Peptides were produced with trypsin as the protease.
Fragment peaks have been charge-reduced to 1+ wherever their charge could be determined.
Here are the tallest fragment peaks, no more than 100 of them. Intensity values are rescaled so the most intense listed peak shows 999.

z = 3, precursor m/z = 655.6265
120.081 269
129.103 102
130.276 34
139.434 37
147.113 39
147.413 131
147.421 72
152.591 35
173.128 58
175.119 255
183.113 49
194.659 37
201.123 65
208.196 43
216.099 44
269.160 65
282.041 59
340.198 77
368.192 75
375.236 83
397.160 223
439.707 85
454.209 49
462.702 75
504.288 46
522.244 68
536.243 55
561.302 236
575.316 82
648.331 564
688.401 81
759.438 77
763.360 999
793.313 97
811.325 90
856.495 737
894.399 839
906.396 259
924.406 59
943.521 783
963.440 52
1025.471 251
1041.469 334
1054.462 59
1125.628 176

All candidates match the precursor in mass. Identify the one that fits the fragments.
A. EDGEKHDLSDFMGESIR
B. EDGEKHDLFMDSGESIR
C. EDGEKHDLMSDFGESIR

Best fit: B
b and y ions matched: 7 for A, 11 for B and 7 for C.

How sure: confident
Ion assignments:
175.119  y1
375.236  y3
561.302  y5
648.331  y6
763.360  y7
894.399  y8
1041.469  y9
811.325  b7
924.406  b8
462.702  b8 2+
536.243  b9 2+
793.313  b7-H2O
397.160  b7-H2O 2+
906.396  b8-H2O
1054.462  b9-NH3
173.128  int SI-CO
183.113  int SI-H2O
201.123  int SI
120.081  imm F